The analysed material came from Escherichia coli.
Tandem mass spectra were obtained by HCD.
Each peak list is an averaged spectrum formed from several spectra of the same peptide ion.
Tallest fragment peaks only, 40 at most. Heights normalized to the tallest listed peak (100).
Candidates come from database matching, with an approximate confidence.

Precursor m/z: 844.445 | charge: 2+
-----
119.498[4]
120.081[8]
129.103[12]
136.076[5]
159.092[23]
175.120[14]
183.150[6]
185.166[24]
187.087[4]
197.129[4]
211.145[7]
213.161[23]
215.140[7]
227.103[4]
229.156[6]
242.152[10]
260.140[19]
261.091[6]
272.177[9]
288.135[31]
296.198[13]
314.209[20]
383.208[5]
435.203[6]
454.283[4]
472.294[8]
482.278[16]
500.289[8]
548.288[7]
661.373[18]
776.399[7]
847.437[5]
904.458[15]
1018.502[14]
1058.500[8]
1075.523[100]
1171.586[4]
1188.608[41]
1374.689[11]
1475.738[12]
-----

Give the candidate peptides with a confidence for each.
VITWIGNGADILMER, 99%

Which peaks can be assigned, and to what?
1075.523: y(10); 1188.608: y(11); 288.135: TW internal; 185.166: a(2); 159.092: imm. W; 213.161: b(2); 314.209: b(3); 260.140: TW-CO internal; 661.373: y(5); 482.278: b(4)-H2O; 904.458: y(8); 175.120: y(1); 1018.502: y(9); 296.198: b(3)-H2O; 1475.738: y(13); 1374.689: y(12); 500.289: b(4); 1058.500: y(10)-NH3; 472.294: a(4); 548.288: y(4); 215.140: IT internal; 776.399: y(6); 435.203: y(3); 261.091: ME internal; 847.437: y(7); 1171.586: y(11)-NH3; 197.129: IT-H2O internal

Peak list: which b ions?
b2, b3 and b4.